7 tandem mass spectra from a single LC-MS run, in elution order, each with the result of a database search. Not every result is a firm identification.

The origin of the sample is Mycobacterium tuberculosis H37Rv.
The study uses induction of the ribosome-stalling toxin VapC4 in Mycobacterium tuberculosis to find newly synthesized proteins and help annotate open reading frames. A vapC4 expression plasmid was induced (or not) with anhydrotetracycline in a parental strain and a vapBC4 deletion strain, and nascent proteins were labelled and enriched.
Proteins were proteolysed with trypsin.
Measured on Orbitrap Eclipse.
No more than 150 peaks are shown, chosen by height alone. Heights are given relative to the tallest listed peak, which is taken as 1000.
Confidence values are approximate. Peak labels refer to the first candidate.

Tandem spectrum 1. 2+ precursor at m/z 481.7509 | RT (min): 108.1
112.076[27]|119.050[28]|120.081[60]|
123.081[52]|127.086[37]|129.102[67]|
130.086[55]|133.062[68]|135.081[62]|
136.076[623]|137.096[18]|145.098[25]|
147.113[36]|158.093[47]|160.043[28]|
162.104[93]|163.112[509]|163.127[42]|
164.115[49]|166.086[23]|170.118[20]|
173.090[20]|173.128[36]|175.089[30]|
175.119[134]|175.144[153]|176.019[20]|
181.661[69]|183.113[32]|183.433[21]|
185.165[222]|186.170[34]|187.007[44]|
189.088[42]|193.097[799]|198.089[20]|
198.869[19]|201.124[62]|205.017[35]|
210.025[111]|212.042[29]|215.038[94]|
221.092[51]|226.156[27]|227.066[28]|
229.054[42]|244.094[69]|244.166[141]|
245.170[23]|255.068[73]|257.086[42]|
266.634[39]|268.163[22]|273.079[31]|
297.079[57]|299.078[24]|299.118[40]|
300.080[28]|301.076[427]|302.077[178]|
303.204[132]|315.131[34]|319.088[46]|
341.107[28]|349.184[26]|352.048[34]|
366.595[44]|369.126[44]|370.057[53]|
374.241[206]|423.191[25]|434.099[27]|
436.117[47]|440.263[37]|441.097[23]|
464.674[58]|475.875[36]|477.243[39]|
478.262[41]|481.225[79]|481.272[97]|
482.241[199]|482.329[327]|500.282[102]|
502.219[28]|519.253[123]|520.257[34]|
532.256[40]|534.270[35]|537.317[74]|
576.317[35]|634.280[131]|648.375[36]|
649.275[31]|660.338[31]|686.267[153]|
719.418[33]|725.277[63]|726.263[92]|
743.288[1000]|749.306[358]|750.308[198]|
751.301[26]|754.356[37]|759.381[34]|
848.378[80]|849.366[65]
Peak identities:
147.11: y1
244.17: y2
478.26: y4
648.38: y6
719.42: y7
244.09: b2
315.13: b3
129.10: y1-H2O
130.09: y1-NH3
226.16: y2-H2O
227.07: b2-NH3
136.08: imm. Y
245.17: y2 isotope
Peptide call: DQAAVYAPK
Est. probability: 35%
Other contenders: n/a
Measured neutral mass: 961.487 Da

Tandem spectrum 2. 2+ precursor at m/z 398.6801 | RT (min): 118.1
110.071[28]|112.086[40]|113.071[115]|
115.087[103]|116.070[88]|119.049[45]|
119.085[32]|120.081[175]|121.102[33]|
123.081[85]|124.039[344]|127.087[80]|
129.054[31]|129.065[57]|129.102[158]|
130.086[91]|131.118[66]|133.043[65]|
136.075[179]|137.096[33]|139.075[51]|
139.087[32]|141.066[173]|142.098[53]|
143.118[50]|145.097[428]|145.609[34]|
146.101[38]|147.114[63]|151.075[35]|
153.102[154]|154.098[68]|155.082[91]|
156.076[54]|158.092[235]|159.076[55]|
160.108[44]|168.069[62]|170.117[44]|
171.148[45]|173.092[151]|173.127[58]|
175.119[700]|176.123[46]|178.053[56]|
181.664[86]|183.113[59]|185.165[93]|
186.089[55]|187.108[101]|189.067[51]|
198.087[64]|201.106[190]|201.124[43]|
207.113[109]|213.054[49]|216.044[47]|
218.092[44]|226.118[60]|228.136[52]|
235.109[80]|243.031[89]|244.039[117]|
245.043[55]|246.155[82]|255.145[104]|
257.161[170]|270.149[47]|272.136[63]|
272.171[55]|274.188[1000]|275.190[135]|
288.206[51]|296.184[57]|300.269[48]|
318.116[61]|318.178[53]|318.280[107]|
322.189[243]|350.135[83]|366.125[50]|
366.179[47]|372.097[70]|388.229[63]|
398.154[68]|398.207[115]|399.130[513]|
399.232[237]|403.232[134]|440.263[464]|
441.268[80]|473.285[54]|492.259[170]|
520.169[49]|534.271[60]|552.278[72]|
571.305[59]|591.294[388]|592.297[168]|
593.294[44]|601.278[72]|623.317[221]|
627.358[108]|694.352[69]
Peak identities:
175.12: y1
274.19: y2
403.23: y3
534.27: y4
591.29: y5
158.09: y1-NH3
257.16: y2-NH3
141.07: b2-CH4SO
198.09: b3-CH4SO
366.18: precursor-CH4SO^2
112.09: imm. R-NH3
176.12: y1 isotope
275.19: y2 isotope
592.30: y5 isotope
Peptide call: GM[Oxidation]GMEVR at M+1
Est. probability: 99%
Other contenders: n/a
Bonds covered: 5 of 6; Protein match: Probable fatty acid synthase Fas (Fatty acid synthetase) (fas, P95029); Protein's organism: Mycobacterium tuberculosis; Measured neutral mass: 795.346 Da (M+1 peak)

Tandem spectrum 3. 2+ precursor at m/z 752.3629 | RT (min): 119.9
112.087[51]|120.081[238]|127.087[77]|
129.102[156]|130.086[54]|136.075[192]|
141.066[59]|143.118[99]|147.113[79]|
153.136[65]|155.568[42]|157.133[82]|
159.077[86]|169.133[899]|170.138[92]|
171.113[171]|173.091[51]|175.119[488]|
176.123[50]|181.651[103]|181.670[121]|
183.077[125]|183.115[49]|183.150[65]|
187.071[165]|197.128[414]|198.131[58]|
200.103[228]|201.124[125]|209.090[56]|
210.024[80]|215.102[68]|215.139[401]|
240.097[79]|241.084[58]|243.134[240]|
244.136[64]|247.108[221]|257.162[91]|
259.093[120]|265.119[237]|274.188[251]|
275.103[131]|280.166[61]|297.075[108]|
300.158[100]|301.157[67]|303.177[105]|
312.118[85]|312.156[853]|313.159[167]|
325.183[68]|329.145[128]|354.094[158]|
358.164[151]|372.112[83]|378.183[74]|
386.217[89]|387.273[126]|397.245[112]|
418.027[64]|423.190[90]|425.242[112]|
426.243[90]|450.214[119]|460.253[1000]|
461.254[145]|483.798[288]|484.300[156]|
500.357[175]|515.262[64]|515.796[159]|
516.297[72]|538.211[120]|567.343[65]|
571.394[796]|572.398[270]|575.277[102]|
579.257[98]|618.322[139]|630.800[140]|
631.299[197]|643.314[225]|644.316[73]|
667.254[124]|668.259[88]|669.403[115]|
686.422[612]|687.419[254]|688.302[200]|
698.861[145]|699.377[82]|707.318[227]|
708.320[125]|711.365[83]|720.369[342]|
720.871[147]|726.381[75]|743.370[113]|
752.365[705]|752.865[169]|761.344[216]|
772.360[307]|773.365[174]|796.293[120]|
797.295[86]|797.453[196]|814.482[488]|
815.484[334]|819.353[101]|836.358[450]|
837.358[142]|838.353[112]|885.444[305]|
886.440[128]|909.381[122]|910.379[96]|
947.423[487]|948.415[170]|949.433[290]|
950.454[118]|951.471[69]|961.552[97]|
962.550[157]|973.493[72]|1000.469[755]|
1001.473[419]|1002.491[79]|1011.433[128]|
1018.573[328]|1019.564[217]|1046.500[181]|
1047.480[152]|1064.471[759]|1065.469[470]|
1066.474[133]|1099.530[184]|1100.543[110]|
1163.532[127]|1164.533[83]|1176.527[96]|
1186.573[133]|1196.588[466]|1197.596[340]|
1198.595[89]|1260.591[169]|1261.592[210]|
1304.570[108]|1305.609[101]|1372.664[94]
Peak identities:
175.12: y1
303.18: y2
450.21: y3
579.26: y4
707.32: y5
836.36: y6
1064.47: y8
1163.53: y9
1260.59: y10
630.80: y10^2
243.13: b2
386.22: y3-CH4SO
515.26: y4-CH4SO
643.31: y5-CH4SO
772.36: y6-CH4SO
885.44: y7-CH4SO
1000.47: y8-CH4SO
1196.59: y10-CH4SO
215.14: a2
112.09: imm. R-NH3
176.12: y1 isotope
244.14: b2 isotope
631.30: y10^2 isotope
644.32: y5-CH4SO isotope
708.32: y5 isotope
773.37: y6-CH4SO isotope
837.36: y6 isotope
886.44: y7-CH4SO isotope
1001.47: y8-CH4SO isotope
1065.47: y8 isotope
1066.47: y8 2nd isotope
1164.53: y9 isotope
1197.60: y10-CH4SO isotope
1198.60: y10-CH4SO 2nd isotope
1261.59: y10 isotope
Peptide call: IEPVDIEQEM[Oxidation]QR at M+1
Est. probability: 99%
Other contenders: n/a
Bonds covered: 9 of 11; Protein match: DNA gyrase subunit A (gyrA, P9WG47); Protein's organism: Mycobacterium tuberculosis; Measured neutral mass: 1502.711 Da (M+1 peak)

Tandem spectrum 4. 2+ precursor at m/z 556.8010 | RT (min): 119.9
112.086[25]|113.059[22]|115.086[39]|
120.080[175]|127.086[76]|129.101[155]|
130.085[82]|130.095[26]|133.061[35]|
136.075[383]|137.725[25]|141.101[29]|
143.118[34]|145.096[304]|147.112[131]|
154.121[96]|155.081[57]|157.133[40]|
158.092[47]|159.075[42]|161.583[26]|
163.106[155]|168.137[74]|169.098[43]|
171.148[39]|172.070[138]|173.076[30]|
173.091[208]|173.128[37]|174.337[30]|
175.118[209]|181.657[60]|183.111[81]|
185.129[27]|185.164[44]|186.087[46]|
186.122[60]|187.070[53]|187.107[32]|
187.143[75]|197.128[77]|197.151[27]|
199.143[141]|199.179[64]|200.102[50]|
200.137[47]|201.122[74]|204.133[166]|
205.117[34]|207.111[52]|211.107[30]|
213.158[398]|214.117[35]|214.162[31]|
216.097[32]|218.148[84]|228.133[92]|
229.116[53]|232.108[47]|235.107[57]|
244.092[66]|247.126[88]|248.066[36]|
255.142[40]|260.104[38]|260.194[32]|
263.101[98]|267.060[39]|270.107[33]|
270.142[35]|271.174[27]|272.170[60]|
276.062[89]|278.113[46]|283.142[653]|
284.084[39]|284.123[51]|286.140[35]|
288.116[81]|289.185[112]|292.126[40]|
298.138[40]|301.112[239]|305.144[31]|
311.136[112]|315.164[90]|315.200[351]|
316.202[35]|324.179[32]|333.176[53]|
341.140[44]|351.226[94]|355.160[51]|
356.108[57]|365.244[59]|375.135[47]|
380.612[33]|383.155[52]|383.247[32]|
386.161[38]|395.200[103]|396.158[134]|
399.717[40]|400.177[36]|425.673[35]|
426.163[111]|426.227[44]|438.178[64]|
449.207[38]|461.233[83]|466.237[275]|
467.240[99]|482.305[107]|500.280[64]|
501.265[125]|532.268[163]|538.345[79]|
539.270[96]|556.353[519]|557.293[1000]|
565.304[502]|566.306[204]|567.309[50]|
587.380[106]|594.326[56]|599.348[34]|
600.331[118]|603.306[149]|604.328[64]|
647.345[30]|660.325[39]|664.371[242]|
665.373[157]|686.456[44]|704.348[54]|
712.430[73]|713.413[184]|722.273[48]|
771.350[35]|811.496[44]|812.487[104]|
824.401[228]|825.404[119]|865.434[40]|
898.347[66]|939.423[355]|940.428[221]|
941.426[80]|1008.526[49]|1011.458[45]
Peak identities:
147.11: y1
218.15: y2
315.20: y3
501.27: y5
600.33: y6
713.41: y7
812.49: y8
172.07: b2
301.11: b3
400.18: b4
129.10: y1-H2O
130.09: y1-NH3
200.14: y2-H2O
201.12: y2-NH3
284.08: b3-NH3
383.16: b4-NH3
316.20: y3 isotope
Peptide call: NGEVLVGQ[Deamidated]PAK
Est. probability: 95%
Other contenders: n/a
Bonds covered: 8 of 10; Protein match: Chaperone protein DnaK (dnaK, P9WMJ9); Protein's organism: Mycobacterium tuberculosis; Measured neutral mass: 1111.587 Da

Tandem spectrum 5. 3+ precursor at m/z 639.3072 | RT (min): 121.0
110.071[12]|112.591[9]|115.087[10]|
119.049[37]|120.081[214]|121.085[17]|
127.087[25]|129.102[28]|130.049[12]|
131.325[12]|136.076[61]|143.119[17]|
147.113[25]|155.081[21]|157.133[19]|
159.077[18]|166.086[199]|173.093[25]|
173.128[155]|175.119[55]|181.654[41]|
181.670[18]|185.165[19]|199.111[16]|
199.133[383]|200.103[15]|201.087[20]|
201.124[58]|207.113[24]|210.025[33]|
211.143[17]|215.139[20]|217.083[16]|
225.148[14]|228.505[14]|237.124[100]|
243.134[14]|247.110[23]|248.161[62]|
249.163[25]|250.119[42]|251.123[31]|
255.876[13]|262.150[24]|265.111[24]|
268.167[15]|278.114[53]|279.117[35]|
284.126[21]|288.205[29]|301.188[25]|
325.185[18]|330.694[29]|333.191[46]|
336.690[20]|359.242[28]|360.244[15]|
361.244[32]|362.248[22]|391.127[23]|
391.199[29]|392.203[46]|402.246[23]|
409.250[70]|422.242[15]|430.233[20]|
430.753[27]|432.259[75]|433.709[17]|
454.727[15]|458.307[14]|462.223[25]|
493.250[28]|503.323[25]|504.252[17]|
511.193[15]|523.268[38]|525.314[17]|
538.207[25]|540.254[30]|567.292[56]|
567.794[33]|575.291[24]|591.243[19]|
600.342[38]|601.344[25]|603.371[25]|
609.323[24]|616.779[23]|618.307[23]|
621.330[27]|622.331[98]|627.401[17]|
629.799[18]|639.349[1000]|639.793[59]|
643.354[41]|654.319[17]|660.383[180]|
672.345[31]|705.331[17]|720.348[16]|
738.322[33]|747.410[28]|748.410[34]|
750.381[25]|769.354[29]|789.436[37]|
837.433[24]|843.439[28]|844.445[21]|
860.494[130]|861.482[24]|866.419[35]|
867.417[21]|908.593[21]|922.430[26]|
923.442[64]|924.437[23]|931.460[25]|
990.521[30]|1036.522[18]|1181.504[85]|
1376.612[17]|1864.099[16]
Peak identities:
175.12: y1
523.27: y4
622.33: y5
750.38: y6
837.43: y7
211.14: b2
931.46: b9
654.32: y12-H2O^2
136.08: imm. Y
Peptide call: IPSEYGGLNM[Oxidation]SQVAYNR at M+1
Est. probability: 80%
Other contenders: n/a
Measured neutral mass: 1914.900 Da (M+1 peak)

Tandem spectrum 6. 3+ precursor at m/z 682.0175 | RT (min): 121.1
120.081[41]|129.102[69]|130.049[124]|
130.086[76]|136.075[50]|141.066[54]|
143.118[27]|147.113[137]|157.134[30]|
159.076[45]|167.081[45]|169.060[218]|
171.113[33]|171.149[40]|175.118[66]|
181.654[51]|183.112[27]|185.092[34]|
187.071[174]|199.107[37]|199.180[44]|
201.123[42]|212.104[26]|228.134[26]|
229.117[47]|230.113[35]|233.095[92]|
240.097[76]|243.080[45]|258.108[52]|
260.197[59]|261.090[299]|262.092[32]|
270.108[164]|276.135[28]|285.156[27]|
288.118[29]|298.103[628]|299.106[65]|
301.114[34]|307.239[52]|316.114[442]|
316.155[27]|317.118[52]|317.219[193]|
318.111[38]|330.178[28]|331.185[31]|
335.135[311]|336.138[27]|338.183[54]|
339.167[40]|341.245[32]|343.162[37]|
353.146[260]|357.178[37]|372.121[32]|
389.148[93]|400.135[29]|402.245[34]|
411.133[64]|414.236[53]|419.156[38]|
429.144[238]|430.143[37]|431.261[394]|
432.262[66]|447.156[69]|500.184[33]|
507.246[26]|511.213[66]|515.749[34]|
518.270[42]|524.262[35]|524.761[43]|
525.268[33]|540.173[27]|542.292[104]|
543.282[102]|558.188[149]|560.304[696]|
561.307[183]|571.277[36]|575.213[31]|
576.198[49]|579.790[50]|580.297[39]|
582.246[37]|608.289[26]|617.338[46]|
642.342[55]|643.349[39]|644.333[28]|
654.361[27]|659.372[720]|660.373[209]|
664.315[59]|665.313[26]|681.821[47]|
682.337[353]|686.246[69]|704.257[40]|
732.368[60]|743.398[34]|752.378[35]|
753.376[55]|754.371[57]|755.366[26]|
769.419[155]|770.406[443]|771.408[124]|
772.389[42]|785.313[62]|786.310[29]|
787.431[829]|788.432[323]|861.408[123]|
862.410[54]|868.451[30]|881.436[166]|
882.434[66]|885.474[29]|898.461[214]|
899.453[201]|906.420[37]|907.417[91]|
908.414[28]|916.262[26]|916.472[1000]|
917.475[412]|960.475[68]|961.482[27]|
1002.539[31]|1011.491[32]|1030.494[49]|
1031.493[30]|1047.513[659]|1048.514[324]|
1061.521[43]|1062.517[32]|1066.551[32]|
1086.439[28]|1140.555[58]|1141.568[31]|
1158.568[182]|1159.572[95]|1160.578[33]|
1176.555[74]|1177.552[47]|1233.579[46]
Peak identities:
175.12: y1
518.27: y4
617.34: y5
732.37: y6
861.41: y7
960.48: y8
1061.52: y9
1158.57: y10
579.79: y10^2
230.11: b2
644.33: b6
772.39: b7
885.47: b8
1140.56: y10-H2O
571.28: y10-NH3^2
898.46: y16-H2O^2
212.10: b2-H2O
754.37: b7-H2O
868.45: b8-NH3
1066.55: b10-NH3
580.30: y10^2 isotope
862.41: y7 isotope
961.48: y8 isotope
1062.52: y9 isotope
1141.57: y10-H2O isotope
1159.57: y10 isotope
1160.58: y10 2nd isotope
Peptide call: QTLTEAQLPTVEDVNTQR at M+1
Est. probability: 90%
Other contenders: n/a
Bonds covered: 11 of 17; Protein match: ATP-dependent RNA helicase DeaD (deaD, P9WH05); Protein's organism: Mycobacterium tuberculosis; Measured neutral mass: 2043.031 Da (M+1 peak)

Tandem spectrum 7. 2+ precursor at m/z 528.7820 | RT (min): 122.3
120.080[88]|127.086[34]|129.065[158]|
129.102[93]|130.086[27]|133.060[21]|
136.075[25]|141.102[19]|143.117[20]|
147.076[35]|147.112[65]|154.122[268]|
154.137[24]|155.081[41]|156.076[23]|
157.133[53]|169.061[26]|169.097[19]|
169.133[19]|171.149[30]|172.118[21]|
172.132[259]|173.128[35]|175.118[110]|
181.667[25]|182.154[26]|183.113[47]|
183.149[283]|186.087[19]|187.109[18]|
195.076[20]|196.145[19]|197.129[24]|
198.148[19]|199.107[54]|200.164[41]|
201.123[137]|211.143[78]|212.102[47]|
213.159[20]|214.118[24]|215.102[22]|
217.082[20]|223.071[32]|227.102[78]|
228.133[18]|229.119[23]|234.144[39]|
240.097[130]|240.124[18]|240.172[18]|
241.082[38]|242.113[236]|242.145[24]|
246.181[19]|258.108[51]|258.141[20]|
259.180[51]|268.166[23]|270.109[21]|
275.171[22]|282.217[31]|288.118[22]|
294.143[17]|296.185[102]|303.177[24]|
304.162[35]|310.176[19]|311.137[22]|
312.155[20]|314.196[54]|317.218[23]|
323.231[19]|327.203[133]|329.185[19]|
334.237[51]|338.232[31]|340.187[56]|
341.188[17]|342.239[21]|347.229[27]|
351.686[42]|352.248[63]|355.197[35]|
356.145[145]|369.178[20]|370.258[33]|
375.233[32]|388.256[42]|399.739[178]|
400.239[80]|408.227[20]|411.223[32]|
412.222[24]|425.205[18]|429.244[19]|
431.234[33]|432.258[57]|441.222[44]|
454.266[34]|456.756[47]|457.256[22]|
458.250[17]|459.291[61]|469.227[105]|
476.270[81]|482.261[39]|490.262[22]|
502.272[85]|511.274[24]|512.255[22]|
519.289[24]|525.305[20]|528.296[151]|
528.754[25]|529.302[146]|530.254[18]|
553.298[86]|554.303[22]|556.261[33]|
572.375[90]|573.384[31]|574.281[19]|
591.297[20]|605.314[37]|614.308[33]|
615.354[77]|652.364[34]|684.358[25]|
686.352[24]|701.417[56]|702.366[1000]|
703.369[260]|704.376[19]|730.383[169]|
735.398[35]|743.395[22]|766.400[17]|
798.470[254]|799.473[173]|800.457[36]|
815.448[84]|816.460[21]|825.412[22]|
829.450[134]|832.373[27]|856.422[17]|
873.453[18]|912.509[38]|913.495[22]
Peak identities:
147.11: y1
234.14: y2
347.23: y3
476.27: y4
605.31: y5
702.37: y6
351.69: y6^2
815.45: y7
408.23: y7^2
912.51: y8
456.76: y8^2
242.11: b3
355.20: b4
129.10: y1-H2O
130.09: y1-NH3
684.36: y6-H2O
214.12: a3
327.20: a4
268.17: int GPL
340.19: int LPE
356.15: int PEE
469.23: int LPEE
556.26: int PEEIS
341.19: int LPE isotope
457.26: y8^2 isotope
703.37: y6 isotope
704.38: y6 2nd isotope
Peptide call: SGPLPEEISK
Est. probability: 99%
Other contenders: n/a
Bonds covered: 8 of 9; Protein match: Aconitate hydratase A (acn, O53166); Protein's organism: Mycobacterium tuberculosis; Measured neutral mass: 1055.549 Da